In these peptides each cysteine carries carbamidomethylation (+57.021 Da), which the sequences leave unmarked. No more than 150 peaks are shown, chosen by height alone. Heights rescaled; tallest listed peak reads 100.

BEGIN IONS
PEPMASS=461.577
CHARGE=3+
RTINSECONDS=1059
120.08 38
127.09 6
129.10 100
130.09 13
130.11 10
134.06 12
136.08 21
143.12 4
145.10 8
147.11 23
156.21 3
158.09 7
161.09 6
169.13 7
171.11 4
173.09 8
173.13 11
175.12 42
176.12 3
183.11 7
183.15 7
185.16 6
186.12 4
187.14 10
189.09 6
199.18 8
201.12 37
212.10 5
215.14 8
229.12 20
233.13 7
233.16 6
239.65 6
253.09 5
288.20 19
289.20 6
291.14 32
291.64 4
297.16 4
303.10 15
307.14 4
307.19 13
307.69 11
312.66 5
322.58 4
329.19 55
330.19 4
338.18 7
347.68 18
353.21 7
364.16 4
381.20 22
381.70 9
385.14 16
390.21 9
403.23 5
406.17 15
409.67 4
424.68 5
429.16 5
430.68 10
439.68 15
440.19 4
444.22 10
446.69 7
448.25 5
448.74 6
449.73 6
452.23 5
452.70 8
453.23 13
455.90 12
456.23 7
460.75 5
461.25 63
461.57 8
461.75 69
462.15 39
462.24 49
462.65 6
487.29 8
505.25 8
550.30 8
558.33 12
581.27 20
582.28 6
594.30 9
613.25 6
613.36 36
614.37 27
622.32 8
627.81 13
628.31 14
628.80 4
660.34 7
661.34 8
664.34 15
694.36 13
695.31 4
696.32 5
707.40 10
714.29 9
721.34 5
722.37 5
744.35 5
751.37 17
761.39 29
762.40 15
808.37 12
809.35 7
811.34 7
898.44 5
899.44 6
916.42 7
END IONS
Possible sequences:
1. KDLQHPNEFVR (prob. 99%)
Chemical formula: C61H95N19O18
Monoisotopic mass: 1381.7102 Da
Intensity explained: 18%
Bonds covered: 6 of 10
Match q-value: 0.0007
Peak identities:
imm(F)	120.08
y1-NH3	158.09
y1	175.12
y1 13C	176.12
y6++	381.20
y6++ 13C	381.70
y7++	449.73
prec-NH3+++	455.90
prec-NH3+++ 13C	456.23
prec+++	461.57
y8-NH3++	505.25
y4	550.30
y10++	627.81
y10++ 13C	628.31
y5	664.34
y6	761.39
y6 13C	762.40
y7	898.44
y7 13C	899.44

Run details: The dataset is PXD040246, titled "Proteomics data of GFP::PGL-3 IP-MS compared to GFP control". Source organism: Caenorhabditis elegans. The protein sample was treated with trypsin for digestion. Which instrument and fragmentation? Orbitrap Exploris 480 and HCD.